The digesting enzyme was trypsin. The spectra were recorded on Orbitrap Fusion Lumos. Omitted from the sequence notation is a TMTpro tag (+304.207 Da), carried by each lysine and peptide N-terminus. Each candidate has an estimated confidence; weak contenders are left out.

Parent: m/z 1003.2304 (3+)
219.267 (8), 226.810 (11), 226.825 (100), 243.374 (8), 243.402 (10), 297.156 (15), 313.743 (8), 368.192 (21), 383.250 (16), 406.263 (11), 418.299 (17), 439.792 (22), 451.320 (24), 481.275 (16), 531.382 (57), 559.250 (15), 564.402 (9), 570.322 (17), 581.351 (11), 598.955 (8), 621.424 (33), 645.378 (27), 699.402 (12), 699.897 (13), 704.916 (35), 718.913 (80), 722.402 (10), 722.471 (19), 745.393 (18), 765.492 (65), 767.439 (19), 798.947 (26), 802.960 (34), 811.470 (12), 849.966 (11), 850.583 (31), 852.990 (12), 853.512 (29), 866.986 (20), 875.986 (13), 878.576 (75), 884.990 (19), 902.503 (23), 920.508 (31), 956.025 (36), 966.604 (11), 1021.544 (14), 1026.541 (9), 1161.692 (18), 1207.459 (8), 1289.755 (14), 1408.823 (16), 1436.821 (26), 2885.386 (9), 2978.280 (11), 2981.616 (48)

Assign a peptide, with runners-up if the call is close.
TAPKFEDQATAAAMLMTGIK [99%]

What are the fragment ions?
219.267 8 unknown
226.810 11 unknown
226.825 100 unknown
243.374 8 unknown
243.402 10 unknown
297.156 15 unknown
313.743 8 unknown
368.192 21 unknown
383.250 16 unknown
406.263 11 b1
418.299 17 unknown
439.792 22 unknown
451.320 24 y1
481.275 16 unknown
531.382 57 unknown
559.250 15 unknown
564.402 9 y2
570.322 17 unknown
581.351 11 unknown
598.955 8 unknown
621.424 33 y3
645.378 27 unknown
699.402 12 b7++
699.897 13 b7++ M+1
704.916 35 unknown
718.913 80 unknown
722.402 10 unknown
722.471 19 y4
745.393 18 unknown
765.492 65 unknown
767.439 19 unknown
798.947 26 b9++
802.960 34 unknown
811.470 12 unknown
849.966 11 unknown
850.583 31 unknown
852.990 12 unknown
853.512 29 y5
866.986 20 unknown
875.986 13 b11-H2O++
878.576 75 unknown
884.990 19 b11++
902.503 23 unknown
920.508 31 b12++
956.025 36 b13++
966.604 11 y6
1021.544 14 b14++
1026.541 9 unknown
1161.692 18 unknown
1207.459 8 unknown
1289.755 14 unknown
1408.823 16 unknown
1436.821 26 unknown
2885.386 9 unknown
2978.280 11 unknown
2981.616 48 unknown

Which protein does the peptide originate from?
ATP synthase subunit beta (atpD, Q6MGM7), residues 118 to 137.